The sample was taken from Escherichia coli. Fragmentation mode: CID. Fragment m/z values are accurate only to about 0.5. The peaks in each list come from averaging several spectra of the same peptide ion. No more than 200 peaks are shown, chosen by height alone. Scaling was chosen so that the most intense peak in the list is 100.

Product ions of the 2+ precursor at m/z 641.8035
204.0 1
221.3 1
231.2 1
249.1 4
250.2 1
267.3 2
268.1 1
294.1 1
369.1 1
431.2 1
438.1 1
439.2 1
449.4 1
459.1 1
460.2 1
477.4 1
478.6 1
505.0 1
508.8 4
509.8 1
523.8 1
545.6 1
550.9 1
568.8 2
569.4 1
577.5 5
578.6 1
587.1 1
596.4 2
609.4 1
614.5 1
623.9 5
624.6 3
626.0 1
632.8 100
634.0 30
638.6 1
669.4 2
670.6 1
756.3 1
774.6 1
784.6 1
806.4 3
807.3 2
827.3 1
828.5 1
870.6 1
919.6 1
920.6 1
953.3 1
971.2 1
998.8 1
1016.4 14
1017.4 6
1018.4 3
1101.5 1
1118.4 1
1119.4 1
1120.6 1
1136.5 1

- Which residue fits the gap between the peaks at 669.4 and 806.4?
  The gap amounts to 137.0; the matching residue is histidine (H) at residue mass 137.1.

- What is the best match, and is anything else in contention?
  EHPLHC[Carbamidomethyl]AGSFK, very high, 99%

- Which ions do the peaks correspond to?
  632.8 [p-H2O++]; 1016.4 [y9]; 1017.4 [y9 13C]; 577.5 [y10++]; 508.8 [y9++]; 249.1 [b2-H2O]; 806.4 [y7]; 267.3 [b2]; 669.4 [y6]; 807.3 [y7 13C]; 670.6 [y6 13C]

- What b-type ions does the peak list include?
  b2.

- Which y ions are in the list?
  y6, y7, y9 and y10.

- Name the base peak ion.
  mz=632.8; ion=p-H2O++; description=the whole peptide after loss of water